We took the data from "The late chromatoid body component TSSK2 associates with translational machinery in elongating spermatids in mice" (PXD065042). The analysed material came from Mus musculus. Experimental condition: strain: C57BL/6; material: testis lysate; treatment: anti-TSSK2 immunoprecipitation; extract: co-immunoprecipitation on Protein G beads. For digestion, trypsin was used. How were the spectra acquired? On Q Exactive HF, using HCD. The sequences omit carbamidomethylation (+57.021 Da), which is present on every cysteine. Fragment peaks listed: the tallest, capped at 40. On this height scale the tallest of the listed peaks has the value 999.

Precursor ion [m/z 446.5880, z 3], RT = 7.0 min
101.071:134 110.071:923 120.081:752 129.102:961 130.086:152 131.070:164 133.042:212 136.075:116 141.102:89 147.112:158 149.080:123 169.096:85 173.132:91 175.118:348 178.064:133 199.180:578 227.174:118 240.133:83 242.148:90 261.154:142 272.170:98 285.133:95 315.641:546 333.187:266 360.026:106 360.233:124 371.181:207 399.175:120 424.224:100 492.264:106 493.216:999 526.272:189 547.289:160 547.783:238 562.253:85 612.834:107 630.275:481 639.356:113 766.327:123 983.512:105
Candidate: ILQSEKIHQGGK
Match probability: 99%
Modified residues: none | Elemental formula: C58H100N18O18 | Error: -3.1 ppm | Bond coverage: 7 of 11 | Neutral mass: 1336.742 Da | Order taken from the database: S4-K6, H8-Q9
Annotated peaks: y1 at 147.112, y3 at 261.154, y5 at 526.272, y6 at 639.356, y9 at 983.512, y9 2+ at 492.264, y11 2+ at 612.834, b2 at 227.174, y1-H2O at 129.102, y1-NH3 at 130.086, y10-H2O 2+ at 547.289, y10-NH3 2+ at 547.783, a2 at 199.180, Q immonium at 101.071, H immonium at 110.071